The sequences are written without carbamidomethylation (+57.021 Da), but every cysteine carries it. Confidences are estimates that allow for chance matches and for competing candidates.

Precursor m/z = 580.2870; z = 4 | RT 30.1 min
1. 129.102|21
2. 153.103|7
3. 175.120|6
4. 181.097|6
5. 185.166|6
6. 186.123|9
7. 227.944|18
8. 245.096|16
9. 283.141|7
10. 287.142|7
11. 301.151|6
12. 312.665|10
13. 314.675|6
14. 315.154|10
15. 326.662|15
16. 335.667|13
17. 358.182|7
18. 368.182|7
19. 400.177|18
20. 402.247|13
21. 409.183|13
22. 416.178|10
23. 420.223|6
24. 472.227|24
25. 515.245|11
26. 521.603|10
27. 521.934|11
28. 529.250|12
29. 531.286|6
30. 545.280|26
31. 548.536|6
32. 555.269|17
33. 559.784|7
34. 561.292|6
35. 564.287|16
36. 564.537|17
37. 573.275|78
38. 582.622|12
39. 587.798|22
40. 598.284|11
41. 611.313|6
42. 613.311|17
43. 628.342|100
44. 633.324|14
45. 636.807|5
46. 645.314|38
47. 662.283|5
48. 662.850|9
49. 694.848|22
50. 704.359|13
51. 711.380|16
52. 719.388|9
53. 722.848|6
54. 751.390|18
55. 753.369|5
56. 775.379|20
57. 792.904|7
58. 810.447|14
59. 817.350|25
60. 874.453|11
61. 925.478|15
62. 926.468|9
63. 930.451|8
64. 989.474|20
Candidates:
#1 NRSNTPM(ox)LVDGKDVM(ox)PEINR 99%
Elemental formula: C94H160N30O34S2
Calculated mass: 2317.1155 Da
Precursor error: +1.5 ppm
Matched intensity: 74%
Cleavages seen: 15 of 19
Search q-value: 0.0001
Stretches of unproven order: N1-S3, G11-K12, I18-N19
Identified fragments:
- y5, 628.342
- b5, 573.275
- y11++, 645.314
- a5, 545.280
- b4, 472.227
- y12++, 694.848
- y10++, 587.798
- y8, 989.474
- y6, 775.379
- y13++, 751.390
- b7-H2O++, 400.177
- p-CH4SO++++ isotope, 564.537
- b5-H2O, 555.269
- y11-CH4SO++, 613.311
- p-CH4SO++++, 564.287
- internal PM(ox), 245.096
- y6-CH4SO, 711.380
- y8-CH4SO, 925.478
- b6-H2O++, 326.662
- y7-CH4SO, 810.447
- b7++, 409.183
- y3, 402.247
- b6++, 335.667
- y15+++, 582.622
- y7, 874.453
- internal DGKD, 416.178
- y12-CH4SO++, 662.850
- internal GK, 186.123
- y13-CH4SO++, 719.388
- b8, 930.451
- b5++, 287.142
- b3, 358.182
- y1, 175.120
- y4, 531.286
- y5++, 314.675
- internal DGK, 301.151
- b13++, 722.848
- y5-NH3, 611.313
- y11-NH3++, 636.807
- b7-CH4SO, 753.369

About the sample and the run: The study's record names Mus musculus and Heterocephalus glaber. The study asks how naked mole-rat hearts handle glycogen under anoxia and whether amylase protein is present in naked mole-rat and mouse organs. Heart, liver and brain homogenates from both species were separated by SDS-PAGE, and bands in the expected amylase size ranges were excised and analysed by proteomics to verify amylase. Tissue homogenized in RIPA, SDS-PAGE, gel bands (22-65 kDa) excised, reduced, alkylated, trypsin digested, StageTip cleanup; nanoLC C18 on Orbitrap Exploris 480 with FAIMS (-40/-60 V), DDA top 12. Experimental condition: extract: in-gel tryptic digest. Protein digestion was performed with trypsin. Mass spectrometer: Orbitrap Exploris 480. Fragmentation method: HCD.